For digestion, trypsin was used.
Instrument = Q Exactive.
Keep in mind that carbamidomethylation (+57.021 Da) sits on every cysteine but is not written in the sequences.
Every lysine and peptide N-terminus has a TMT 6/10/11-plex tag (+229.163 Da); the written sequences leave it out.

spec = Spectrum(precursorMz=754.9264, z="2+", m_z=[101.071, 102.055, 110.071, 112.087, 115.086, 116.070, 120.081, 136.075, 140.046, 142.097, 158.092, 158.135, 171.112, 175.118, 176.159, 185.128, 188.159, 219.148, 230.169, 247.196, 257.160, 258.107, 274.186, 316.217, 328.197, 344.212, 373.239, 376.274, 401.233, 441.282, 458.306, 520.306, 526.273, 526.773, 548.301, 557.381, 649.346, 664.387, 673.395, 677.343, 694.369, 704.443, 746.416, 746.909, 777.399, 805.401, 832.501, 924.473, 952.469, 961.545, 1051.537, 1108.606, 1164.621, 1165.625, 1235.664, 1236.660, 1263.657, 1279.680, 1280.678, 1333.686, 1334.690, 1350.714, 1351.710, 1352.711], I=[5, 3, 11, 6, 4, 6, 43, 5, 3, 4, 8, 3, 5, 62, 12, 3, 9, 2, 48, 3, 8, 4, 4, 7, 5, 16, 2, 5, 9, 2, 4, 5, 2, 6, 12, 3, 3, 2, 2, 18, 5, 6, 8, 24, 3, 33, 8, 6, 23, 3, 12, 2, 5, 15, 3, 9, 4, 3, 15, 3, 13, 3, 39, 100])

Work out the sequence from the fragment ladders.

The precursor's neutral mass is 1507.838 Da, given m/z 754.9264 and charge 2+.

y ladder as read from the C-terminus, with water plus a proton (19.018) as the base:
y1 175.118: +156.100 = R
y2 274.186: +99.068 = V
y4 458.306: +184.120 = tentatively A + L/I, order unknown
y5 557.381: +99.075 = V
y6 704.443: +147.062 = F
y7 832.501: +128.058 = Q
y8 961.545: +129.044 = E
y9 1108.606: +147.061 = F
y10 1165.625: +57.019 = G
How far from the last y ion to MH+? 343.22 = N with the terminal +229.16

Series: b; read from: N-terminus; start: a proton (1.007):
b1 344.212: +343.205 = N with the terminal +229.16
b2 401.233: +57.021 = G
b3 548.301: +147.068 = F
b4 677.343: +129.042 = E
b5 805.401: +128.058 = Q
b6 952.469: +147.068 = F
b7 1051.537: +99.068 = V
b8 1164.621: +113.084 = L/I
b9 1235.664: +71.043 = A
Final b -> MH+ less water: 255.17 = tentatively R + V, order unknown

Record: peptide NGFEQFVLAVR, matched; mass 1507.835 Da, calculated. The ladders do not distinguish L from I.

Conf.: confident
Peaks accounted for: immonium Q (101.071) | immonium E (102.055) | immonium R-17 (112.087) | immonium F (120.081) | y1-17 (158.092) | int AV (171.112) | y1 (175.118) | int LA (185.128) | whole tag (230.169) | y2-17 (257.160) | int EQ (258.107) | y2 (274.186) | a1 (316.217) | y3-17 (328.197) | b1 (344.212) | a2 (373.239) | b2 (401.233) | y4-17 (441.282) | y4 (458.306) | a3 (520.306) | b3 (548.301) | y5 (557.381) | a4 (649.346) | b4 (677.343) | y6 (704.443) | b5 (805.401) | y7 (832.501) | a6 (924.473) | b6 (952.469) | y8 (961.545) | b7 (1051.537) | y9 (1108.606) | b8 (1164.621) | y10 (1165.625) | b9 (1235.664)